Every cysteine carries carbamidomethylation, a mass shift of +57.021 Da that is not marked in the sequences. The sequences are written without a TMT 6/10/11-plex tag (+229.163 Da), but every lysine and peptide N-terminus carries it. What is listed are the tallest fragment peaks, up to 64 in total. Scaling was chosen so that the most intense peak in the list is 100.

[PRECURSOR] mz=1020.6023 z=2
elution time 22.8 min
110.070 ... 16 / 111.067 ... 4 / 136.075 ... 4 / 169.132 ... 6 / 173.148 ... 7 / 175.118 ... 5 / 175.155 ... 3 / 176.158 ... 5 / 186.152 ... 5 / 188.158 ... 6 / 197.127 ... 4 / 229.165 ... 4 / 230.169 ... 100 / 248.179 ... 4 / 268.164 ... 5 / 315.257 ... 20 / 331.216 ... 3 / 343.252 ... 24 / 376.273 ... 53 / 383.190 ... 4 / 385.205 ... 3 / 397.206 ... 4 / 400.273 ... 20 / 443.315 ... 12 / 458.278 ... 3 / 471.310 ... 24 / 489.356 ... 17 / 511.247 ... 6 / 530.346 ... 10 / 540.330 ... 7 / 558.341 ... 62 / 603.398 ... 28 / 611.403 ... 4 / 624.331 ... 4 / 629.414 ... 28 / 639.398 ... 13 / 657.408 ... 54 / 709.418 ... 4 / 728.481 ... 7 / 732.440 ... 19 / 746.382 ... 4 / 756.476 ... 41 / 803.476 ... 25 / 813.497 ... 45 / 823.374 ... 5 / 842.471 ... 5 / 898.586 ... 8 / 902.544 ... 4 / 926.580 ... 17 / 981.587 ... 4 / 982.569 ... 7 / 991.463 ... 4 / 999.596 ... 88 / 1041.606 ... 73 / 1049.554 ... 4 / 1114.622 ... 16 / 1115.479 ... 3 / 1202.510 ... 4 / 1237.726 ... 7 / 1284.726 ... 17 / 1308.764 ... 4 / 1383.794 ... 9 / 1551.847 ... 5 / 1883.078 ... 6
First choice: LGASVVGIDPVAENIK
ID confidence: very high
Next best: none close
Modified residues: only the fixed ones
Elemental formula: C86[13C]8H160N20[15N]2O27
Precursor error: -6.5 ppm
Intensity explained: 89%
Bond coverage: 15 of 15
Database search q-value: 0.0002
Residues whose order the peaks leave open: none
Labelled peaks: 169.13 (int. PV-CO) | 197.13 (int. PV) | 230.17 (whole tag) | 268.16 (int. PVA) | 315.26 (a1) | 343.25 (b1) | 376.27 (y1) | 383.19 (int. GIDP) | 385.21 (int. VGID) | 397.21 (int. PVAE) | 400.27 (b2) | 443.32 (a3) | 471.31 (b3) | 489.36 (y2) | 511.25 (int. PVAEN) | 530.35 (a4) | 540.33 (b4-H2O) | 558.34 (b4) | 603.40 (y3) | 624.33 (int. PVAENI) | 629.41 (a5) | 639.40 (b5-H2O) | 657.41 (b5) | 728.48 (a6) | 732.44 (y4) | 756.48 (b6) | 803.48 (y5) | 813.50 (b7) | 898.59 (a8) | 902.54 (y6) | 926.58 (b8) | 981.59 (y7-H2O) | 982.57 (y7-NH3) | 999.60 (y7) | 1041.61 (b9) | 1114.62 (y8) | 1237.73 (b11) | 1284.73 (y10) | 1308.76 (b12) | 1383.79 (y11) | 1551.85 (b14)

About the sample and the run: They suggest casein labelled with tandem mass tags (TMT) and measured in four runs, possibly as a method or standard test. The digesting enzyme was trypsin. These are HCD spectra.